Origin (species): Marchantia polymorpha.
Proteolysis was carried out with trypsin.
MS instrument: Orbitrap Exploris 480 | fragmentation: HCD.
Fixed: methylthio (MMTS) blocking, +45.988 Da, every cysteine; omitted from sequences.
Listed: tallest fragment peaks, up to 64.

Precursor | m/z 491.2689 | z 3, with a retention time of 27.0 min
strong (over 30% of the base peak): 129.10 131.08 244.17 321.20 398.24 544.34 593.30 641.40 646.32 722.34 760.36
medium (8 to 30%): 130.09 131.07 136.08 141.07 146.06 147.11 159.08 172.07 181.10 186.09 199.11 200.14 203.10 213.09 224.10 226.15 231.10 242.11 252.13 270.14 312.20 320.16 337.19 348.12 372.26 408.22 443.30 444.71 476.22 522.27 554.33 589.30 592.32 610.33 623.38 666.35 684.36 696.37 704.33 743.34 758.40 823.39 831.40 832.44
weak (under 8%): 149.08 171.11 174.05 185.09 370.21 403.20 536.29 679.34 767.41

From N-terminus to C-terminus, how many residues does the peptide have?
A total of 14 residues.

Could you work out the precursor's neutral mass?
1470.785 Da, which is the difference m/z − 1.00728 multiplied by 3.

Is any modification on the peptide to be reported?
Modified: yes (oxidation on M2).

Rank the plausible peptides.
KM[+15.9949]EALGNAPTAKPK, 99%

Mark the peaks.
147.11 is y1; 244.17 is y2; 372.26 is y3; 443.30 is y4; 544.34 is y5; 641.40 is y6; 321.20 is y6²⁺; 476.22 is b4; 589.30 is b5; 646.32 is b6; 760.36 is b7; 831.40 is b8; 129.10 is y1-H2O; 130.09 is y1-NH3; 226.15 is y2-H2O; 623.38 is y6-H2O; 312.20 is y6-H2O²⁺; 696.37 is b7-CH4SO; 743.34 is b7-NH3; 767.41 is b8-CH4SO; 252.13 is internal APT-H2O; 270.14 is internal APT; 348.12 is internal M[+15.9949]EA; 398.24 is internal PTAK